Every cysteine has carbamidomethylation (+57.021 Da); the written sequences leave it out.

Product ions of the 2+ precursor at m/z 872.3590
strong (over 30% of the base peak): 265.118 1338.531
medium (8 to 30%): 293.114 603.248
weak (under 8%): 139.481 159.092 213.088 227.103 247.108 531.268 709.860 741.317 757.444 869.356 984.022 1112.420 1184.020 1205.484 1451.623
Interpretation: EYLPEQDRDYWDD
Reliability: 0.90
Chemical formula: C77H102N18O29
Intensity explained: 79%
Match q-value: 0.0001
Protein match: Gametocyte-specific factor 1-like (LOC113492319, A0A7E5VBB1)
Residues: 91-103
Neutral mass: 1742.703 Da
Residues the ladder does not order: E1-Y2, P4-E5, Q6-D7, R8-D13
Peaks accounted for: 159.092 immonium W, 227.103 internal PE, 265.118 a(2), 293.114 b(2), 741.317 internal PEQDRD, 869.356 y(6), 1112.420 y(8), 1338.531 y(10), 1451.623 y(11)

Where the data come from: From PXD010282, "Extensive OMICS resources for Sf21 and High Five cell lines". Species in the dataset: Spodoptera frugiperda and Trichoplusia ni. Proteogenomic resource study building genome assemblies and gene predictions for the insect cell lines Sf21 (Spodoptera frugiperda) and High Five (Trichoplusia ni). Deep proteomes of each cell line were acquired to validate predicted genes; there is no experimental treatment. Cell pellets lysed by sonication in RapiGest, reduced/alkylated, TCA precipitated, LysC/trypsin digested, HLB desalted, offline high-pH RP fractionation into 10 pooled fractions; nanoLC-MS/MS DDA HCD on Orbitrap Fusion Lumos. The sample: strain: High Five; material: cells; extract: tryptic peptides, high pH reversed-phase prefractionated; method: MaxQuant Andromeda peak list, HCD FTMS. Protease used: trypsin. Fragment peaks have been charge-reduced to 1+ wherever their charge could be determined.